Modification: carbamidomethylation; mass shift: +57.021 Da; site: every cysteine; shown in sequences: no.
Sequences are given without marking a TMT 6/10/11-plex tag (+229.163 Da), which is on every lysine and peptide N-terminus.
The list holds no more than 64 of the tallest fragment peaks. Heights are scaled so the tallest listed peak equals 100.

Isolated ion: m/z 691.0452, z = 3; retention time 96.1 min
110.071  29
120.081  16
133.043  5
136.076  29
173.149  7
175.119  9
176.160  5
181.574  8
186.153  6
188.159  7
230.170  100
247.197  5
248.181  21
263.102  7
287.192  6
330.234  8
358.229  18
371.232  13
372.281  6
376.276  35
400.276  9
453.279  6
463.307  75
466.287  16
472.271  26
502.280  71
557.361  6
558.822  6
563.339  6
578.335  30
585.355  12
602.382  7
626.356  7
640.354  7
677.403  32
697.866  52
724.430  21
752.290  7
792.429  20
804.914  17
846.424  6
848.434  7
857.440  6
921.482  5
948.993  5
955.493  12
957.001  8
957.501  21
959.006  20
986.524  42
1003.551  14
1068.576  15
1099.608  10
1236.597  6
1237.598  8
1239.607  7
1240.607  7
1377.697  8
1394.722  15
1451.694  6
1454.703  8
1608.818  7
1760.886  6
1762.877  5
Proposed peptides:
* QNLRFDLYDVDSK (99%)
Calculated monoisotopic mass: 2070.1151 Da | Intensity explained: 71% | Cleavages seen: 11 of 12 | Protein: Copine-5 (Cpne5, Q8JZW4) | Organism: Mus musculus | Stretches of unproven order: F5-D6
Marked peaks:
m/z 376.276: y1
m/z 463.307: y2
m/z 578.335: y3
m/z 677.403: y4
m/z 792.429: y5
m/z 955.493: y6
m/z 1068.576: y7
m/z 358.229: b1
m/z 472.271: b2
m/z 585.355: b3
m/z 371.232: b4++
m/z 1003.551: b6
m/z 502.280: b6++
m/z 558.822: b7++
m/z 640.354: b8++
m/z 1394.722: b9
m/z 697.866: b9++
m/z 1608.818: b11
m/z 804.914: b11++
m/z 848.434: b12++
m/z 724.430: b4-NH3
m/z 986.524: b6-NH3
m/z 1099.608: b7-NH3
m/z 1377.697: b9-NH3
m/z 330.234: a1
m/z 557.361: a3
m/z 263.102: int. FD
m/z 120.081: imm F
m/z 136.076: imm Y
m/z 230.170: cleaved tag

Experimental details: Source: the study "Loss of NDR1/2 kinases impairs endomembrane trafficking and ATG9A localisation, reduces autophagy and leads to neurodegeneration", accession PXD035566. Sample organism: Mus musculus. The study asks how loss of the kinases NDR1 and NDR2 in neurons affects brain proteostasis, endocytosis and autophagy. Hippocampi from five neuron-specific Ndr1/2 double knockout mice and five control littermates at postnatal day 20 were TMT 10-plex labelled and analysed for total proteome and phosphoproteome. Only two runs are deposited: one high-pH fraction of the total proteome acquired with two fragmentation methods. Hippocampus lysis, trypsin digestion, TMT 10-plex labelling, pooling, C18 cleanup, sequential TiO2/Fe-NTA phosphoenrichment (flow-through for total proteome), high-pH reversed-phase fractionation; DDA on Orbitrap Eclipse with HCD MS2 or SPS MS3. The protease used was trypsin. Instrument: Orbitrap Eclipse (fragmentation by HCD).